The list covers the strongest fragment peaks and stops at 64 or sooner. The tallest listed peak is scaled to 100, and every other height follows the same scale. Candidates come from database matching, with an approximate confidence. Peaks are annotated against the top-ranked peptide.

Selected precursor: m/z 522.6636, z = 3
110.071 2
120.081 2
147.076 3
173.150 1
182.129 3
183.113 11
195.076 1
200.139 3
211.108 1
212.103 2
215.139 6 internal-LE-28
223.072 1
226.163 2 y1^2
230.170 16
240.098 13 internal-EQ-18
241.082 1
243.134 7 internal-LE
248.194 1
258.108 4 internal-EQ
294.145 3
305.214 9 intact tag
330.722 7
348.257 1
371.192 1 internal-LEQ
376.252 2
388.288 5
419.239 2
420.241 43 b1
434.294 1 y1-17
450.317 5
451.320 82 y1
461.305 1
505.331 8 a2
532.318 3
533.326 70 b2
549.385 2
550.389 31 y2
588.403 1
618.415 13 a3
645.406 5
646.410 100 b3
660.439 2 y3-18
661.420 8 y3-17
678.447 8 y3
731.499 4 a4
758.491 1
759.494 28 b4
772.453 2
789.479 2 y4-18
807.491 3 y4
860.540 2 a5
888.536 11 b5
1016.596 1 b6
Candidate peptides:
1) (tmtpro)-DLLLEQVK(tmtpro) - confident
Mods: a TMTpro tag on the N-terminus and a TMTpro tag on K8
Chemical formula: C59[13C]14H126N12[15N]4O20
Precursor mass error: +0.3 ppm
Intensity explained: 84%
Observed mass: 1564.969 Da

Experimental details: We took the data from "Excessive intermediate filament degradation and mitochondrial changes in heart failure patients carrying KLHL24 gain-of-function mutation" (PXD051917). The sample comes from Homo sapiens. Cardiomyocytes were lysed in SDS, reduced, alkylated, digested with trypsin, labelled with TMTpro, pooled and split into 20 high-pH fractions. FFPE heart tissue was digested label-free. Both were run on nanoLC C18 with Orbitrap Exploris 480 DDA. Protein cleavage by trypsin. These are HCD spectra acquired on Orbitrap Exploris 480.